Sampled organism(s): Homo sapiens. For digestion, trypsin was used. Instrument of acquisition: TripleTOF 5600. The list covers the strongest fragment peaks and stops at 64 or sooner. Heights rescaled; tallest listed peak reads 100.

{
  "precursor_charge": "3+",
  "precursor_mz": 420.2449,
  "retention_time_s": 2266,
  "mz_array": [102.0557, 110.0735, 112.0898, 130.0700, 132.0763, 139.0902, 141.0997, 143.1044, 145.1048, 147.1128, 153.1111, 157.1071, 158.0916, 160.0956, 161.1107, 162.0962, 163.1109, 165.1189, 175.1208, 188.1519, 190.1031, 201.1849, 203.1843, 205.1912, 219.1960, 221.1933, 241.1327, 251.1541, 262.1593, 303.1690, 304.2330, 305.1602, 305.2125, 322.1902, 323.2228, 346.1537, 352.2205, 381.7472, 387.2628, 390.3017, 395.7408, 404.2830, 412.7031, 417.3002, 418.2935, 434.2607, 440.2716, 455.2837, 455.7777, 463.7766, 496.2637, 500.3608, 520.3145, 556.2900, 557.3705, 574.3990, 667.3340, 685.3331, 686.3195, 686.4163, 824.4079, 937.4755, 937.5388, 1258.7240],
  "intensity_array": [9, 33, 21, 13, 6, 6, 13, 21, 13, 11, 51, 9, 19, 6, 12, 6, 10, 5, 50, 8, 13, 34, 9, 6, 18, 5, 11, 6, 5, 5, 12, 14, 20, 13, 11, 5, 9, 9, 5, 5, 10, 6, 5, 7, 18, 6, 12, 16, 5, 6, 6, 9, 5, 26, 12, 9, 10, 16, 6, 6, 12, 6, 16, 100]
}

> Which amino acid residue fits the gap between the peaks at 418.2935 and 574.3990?
The residue mass of arginine (R) is 156.1011, which matches the gap of 156.1055.

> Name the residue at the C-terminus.
Arginine, written R.

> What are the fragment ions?
175.12: y1, 322.19: y2, 556.29: y4, 685.33: y5, 418.29: b1, 574.40: b2, 352.22: b3²⁺, 395.74: b4²⁺, 937.54: b5, 157.11: y1-H2O, 158.09: y1-NH3, 305.16: y2-NH3, 824.41: y6-NH3, 412.70: y6-NH3²⁺, 557.37: b2-NH3, 686.42: b3-NH3, 390.30: a1, 1258.72: precursor, 102.06: imm(E), 305.21: intact tag

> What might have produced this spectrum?
(+304.21)-IRESFFR
Reliability: firm

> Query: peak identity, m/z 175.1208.
Ion y1 is the peak at m/z 175.1208: the last residue (R), charge 1+.